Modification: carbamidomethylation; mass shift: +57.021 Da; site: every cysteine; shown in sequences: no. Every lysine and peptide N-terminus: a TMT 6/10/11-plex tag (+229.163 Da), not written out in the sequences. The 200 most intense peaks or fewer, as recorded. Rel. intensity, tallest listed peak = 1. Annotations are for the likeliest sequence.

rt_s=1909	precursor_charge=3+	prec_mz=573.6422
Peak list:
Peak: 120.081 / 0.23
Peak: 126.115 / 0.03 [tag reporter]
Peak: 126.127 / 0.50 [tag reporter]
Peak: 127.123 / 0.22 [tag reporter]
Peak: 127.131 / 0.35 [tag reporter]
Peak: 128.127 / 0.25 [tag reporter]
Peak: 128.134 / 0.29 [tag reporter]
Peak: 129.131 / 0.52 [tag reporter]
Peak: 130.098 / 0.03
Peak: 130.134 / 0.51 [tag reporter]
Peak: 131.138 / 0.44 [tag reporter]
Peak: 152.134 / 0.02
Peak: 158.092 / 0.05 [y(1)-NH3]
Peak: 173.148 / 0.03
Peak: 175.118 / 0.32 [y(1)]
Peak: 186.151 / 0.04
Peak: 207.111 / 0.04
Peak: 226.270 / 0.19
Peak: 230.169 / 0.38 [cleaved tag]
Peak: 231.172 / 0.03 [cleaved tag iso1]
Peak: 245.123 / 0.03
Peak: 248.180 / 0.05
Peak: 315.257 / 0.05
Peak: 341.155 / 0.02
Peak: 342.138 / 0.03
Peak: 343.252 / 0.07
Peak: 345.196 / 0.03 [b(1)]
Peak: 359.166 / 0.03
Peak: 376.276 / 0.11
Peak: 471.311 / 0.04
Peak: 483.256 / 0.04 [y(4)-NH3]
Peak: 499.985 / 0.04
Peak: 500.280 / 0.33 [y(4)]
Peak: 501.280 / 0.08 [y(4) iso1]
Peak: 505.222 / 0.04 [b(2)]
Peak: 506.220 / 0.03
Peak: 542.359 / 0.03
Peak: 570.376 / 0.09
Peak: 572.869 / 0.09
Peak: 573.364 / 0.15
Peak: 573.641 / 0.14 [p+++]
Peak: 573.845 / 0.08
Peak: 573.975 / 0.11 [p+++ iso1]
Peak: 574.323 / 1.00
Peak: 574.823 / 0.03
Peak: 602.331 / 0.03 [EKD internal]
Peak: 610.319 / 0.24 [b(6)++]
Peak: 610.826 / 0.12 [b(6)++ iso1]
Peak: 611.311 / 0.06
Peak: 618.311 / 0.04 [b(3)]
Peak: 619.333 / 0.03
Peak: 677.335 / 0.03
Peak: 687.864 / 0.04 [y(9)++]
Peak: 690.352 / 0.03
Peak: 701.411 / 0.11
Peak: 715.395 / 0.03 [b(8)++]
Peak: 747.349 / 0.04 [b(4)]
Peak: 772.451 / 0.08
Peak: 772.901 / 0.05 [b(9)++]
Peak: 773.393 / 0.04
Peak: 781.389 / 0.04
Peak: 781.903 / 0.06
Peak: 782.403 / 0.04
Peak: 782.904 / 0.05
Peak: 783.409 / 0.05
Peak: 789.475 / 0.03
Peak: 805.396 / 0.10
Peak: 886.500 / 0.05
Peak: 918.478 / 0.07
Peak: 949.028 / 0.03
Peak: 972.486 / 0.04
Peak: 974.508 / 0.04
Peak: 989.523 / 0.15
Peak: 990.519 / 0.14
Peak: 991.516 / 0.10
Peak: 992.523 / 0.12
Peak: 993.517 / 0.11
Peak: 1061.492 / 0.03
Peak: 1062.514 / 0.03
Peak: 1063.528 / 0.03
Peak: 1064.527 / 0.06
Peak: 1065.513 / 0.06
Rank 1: DCLEKDPIDR, probability 99%
Theoretical neutral mass: 1717.9075 Da
Precursor mass error: -1.6 ppm
Bond coverage: 7 of 9
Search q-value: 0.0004
Measured neutral mass: 1717.905 Da
Stretches of unproven order: K5-D6, P7-I8

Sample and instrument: This sample is of Homo sapiens origin. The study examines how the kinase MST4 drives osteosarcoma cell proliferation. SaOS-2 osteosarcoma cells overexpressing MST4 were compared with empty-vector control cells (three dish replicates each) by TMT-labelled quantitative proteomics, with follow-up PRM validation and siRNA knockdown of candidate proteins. Peptides were generated by digestion with trypsin. Fragment spectra were generated by HCD and measured on Orbitrap Fusion.